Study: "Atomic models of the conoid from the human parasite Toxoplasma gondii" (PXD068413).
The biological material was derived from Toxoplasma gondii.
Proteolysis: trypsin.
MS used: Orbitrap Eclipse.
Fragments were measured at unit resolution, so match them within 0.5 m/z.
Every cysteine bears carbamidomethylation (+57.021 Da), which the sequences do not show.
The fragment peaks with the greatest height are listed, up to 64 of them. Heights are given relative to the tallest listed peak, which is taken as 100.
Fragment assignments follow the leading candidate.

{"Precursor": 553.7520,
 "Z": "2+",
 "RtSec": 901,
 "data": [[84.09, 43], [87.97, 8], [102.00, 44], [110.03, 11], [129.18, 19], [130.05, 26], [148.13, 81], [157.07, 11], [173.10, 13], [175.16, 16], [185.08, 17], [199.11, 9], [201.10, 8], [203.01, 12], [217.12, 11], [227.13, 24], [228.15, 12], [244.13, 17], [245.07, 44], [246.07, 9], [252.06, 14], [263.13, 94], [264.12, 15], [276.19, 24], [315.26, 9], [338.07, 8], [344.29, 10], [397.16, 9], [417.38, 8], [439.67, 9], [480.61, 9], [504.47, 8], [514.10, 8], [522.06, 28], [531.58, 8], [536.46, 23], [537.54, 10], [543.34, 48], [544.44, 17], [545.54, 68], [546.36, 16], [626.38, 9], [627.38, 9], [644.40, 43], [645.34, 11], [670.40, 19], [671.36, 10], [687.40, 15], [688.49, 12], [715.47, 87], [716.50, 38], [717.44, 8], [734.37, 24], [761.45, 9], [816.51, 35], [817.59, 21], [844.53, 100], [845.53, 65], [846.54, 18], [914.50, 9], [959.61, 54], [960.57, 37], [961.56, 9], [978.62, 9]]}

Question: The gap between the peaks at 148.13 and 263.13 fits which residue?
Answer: A residue mass of 115.03, that of aspartate (D), matches the observed gap of 115.00.

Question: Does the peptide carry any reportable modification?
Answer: Nope.

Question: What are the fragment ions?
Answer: 148.13: y1 +E, 263.13: y2 +D, 315.26: b3 +SAR, 543.34: b5 +LD, 644.40: b6 +T, 715.47: b7 +A, 844.53: b8 +E, 959.61: b9 +D, 626.38: b6-H2O, 627.38: b6-NH3, 687.40: a7, 544.44: b5 13C, 645.34: b6 13C, 716.50: b7 13C, 845.53: b8 13C, 960.57: b9 13C

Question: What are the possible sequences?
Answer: {"SARLDTAEDE": "confident"}

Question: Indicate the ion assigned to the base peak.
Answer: The ion observed at m/z 844.53 is b8. It represents the first 8 residues (SARLDTAE), charge 1+.

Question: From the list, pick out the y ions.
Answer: y1 and y2.

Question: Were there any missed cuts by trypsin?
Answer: 1, namely after R3.